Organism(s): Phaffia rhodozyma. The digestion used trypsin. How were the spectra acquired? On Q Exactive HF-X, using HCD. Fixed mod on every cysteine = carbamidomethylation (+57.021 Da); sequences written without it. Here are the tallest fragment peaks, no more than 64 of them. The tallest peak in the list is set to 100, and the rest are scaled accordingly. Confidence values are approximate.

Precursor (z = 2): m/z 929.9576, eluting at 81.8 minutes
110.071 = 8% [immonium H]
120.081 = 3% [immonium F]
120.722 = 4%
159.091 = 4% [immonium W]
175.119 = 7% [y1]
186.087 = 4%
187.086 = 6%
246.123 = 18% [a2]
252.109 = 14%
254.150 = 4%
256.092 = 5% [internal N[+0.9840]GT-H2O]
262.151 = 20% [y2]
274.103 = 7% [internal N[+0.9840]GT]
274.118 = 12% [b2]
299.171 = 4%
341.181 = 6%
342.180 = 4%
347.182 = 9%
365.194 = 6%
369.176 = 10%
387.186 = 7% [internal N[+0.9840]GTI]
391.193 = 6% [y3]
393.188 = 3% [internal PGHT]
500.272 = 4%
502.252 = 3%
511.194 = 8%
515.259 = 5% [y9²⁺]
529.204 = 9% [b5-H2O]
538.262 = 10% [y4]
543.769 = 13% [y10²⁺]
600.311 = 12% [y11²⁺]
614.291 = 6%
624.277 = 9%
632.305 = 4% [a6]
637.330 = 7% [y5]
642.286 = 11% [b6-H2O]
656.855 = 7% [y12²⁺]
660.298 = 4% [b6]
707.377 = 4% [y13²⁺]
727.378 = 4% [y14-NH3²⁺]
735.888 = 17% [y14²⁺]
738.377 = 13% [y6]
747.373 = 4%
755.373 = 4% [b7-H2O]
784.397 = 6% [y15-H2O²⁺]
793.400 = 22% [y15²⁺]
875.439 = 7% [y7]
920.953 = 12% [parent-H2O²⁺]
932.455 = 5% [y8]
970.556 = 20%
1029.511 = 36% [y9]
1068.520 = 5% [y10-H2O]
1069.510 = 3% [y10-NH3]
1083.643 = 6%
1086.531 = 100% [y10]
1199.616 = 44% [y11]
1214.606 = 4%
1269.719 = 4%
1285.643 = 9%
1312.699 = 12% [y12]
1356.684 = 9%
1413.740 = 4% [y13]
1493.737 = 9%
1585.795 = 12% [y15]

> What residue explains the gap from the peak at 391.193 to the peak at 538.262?
Gap 147.069: phenylalanine (F), residue mass 147.068.

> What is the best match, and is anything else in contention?
SWN[+0.9840]GTIIGPGHTVFESR (almost certain, 99%)

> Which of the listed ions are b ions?
b2 and b6.

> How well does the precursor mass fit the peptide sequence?
Error -0.2 ppm vs. calculated m/z 929.9578.